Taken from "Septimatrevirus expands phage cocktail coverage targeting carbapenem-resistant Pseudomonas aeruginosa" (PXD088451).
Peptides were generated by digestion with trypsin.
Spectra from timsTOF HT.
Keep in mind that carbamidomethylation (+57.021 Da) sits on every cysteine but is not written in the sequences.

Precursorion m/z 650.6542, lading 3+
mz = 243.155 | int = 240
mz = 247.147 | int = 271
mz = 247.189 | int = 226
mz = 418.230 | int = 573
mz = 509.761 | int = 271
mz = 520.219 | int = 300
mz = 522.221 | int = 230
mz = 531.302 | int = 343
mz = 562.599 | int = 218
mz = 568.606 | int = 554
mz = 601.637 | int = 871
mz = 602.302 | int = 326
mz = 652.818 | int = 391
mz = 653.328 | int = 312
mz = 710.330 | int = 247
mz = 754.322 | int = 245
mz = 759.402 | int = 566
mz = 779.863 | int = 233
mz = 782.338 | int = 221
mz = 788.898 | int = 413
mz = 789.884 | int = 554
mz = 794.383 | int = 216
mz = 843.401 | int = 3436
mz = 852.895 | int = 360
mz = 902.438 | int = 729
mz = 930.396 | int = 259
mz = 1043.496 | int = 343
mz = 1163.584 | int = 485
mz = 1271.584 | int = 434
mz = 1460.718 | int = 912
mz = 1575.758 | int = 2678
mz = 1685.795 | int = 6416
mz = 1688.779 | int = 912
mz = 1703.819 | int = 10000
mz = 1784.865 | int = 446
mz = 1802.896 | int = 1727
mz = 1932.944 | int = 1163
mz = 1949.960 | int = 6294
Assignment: FVQDGVHNFFNNLGDVK [85%] / FVQDGVHNFFNNIGDVK [10%]
Leucine and isoleucine cannot be told apart here.
Mods: none
Matched intensity: 81%
Bonds covered: 10 of 16
Residues the ladder does not order: G5-V6, H7-F10, G14-D15
Annotation for the first candidate:
mz = 243.155 | int = 240 | annotation = ?
mz = 247.147 | int = 271 | annotation = b2
mz = 247.189 | int = 226 | annotation = ?
mz = 418.230 | int = 573 | annotation = y4
mz = 509.761 | int = 271 | annotation = ?
mz = 520.219 | int = 300 | annotation = ?
mz = 522.221 | int = 230 | annotation = ?
mz = 531.302 | int = 343 | annotation = ?
mz = 562.599 | int = 218 | annotation = ?
mz = 568.606 | int = 554 | annotation = ?
mz = 601.637 | int = 871 | annotation = y16+++
mz = 602.302 | int = 326 | annotation = ?
mz = 652.818 | int = 391 | annotation = y11++
mz = 653.328 | int = 312 | annotation = ?
mz = 710.330 | int = 247 | annotation = b12++
mz = 754.322 | int = 245 | annotation = ?
mz = 759.402 | int = 566 | annotation = y7
mz = 779.863 | int = 233 | annotation = y14-NH3++
mz = 782.338 | int = 221 | annotation = ?
mz = 788.898 | int = 413 | annotation = ?
mz = 789.884 | int = 554 | annotation = ?
mz = 794.383 | int = 216 | annotation = ?
mz = 843.401 | int = 3436 | annotation = y15-H2O++
mz = 852.895 | int = 360 | annotation = b15++
mz = 902.438 | int = 729 | annotation = b16++
mz = 930.396 | int = 259 | annotation = ?
mz = 1043.496 | int = 343 | annotation = ?
mz = 1163.584 | int = 485 | annotation = ?
mz = 1271.584 | int = 434 | annotation = ?
mz = 1460.718 | int = 912 | annotation = y13
mz = 1575.758 | int = 2678 | annotation = y14
mz = 1685.795 | int = 6416 | annotation = y15-H2O
mz = 1688.779 | int = 912 | annotation = ?
mz = 1703.819 | int = 10000 | annotation = y15
mz = 1784.865 | int = 446 | annotation = y16-H2O
mz = 1802.896 | int = 1727 | annotation = y16
mz = 1932.944 | int = 1163 | annotation = ?
mz = 1949.960 | int = 6294 | annotation = precursor